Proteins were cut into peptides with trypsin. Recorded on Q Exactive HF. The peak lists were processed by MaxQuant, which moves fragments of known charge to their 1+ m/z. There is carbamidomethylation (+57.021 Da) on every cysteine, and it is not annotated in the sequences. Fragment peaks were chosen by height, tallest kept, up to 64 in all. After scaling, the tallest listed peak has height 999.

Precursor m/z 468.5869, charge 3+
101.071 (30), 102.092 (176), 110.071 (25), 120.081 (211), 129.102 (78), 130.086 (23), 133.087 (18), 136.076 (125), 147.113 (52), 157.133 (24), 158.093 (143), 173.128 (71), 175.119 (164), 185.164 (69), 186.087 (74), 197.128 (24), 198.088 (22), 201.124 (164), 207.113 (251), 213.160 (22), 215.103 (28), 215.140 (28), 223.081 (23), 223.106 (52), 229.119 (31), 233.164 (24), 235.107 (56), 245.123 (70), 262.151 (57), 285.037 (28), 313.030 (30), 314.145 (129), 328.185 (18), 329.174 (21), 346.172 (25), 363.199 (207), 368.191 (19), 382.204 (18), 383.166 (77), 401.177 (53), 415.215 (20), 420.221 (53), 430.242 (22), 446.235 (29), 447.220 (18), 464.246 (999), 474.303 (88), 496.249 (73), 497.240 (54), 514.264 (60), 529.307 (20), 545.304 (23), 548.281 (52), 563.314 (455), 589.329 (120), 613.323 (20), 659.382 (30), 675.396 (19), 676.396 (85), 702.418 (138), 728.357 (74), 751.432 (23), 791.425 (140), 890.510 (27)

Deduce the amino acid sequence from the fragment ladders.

The precursor has m/z 468.5869 and charge 3+, which gives a neutral mass of 1402.739 Da.

y-ion series, C-terminus onward, starting at 19.018 (water plus a proton):
y1 175.119: +156.101 = R
y2 262.151: +87.032 = S
y3 363.199: +101.048 = T
y4 464.246: +101.047 = T
y5 563.314: +99.068 = V
y6 676.396: +113.082 = L/I
y7 791.425: +115.029 = D
What is left from the last y ion to MH+: 612.32 = a gap, not read here

The b series is read from the N-terminus and starts from a proton (1.007):
b2 186.087: +185.080 = a gap (could be A + N, or G + Q, in either order)
b3 314.145: +128.058 = Q
b4 401.177: +87.032 = S
b5 514.264: +113.087 = L/I
b6 613.323: +99.059 = V
b7 728.357: +115.034 = D

Sequence with mass gaps: <gap 185.080>QSLVDLVTTSR. I and L are not distinguished.

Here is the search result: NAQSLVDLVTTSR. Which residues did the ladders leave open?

NA weighs 185.080, for the gap of 185.080.
Total: 1402.742 Da calculated, 1402.739 Da from the precursor.

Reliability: very high, 99%
Ion assignments: 464.246 -> y4; 563.314 -> y5; 363.199 -> y3; 175.119 -> y1; 201.124 -> int SL; 158.093 -> a2; 791.425 -> y7; 314.145 -> b3; 676.396 -> y6; 383.166 -> b4-H2O; 728.357 -> b7; 186.087 -> b2; 496.249 -> b5-H2O; 173.128 -> int SL-CO; 245.123 -> y2-NH3; 185.164 -> int LV-CO; 514.264 -> b5; 262.151 -> y2; 497.240 -> b5-NH3; 401.177 -> b4; 229.119 -> int DL; 101.071 -> imm Q; 446.235 -> y4-H2O; 215.103 -> int VD; 346.172 -> y3-NH3; 545.304 -> y5-H2O; 213.160 -> int LV; 613.323 -> b6; 415.215 -> int SLVD; 447.220 -> y4-NH3; 328.185 -> int LVD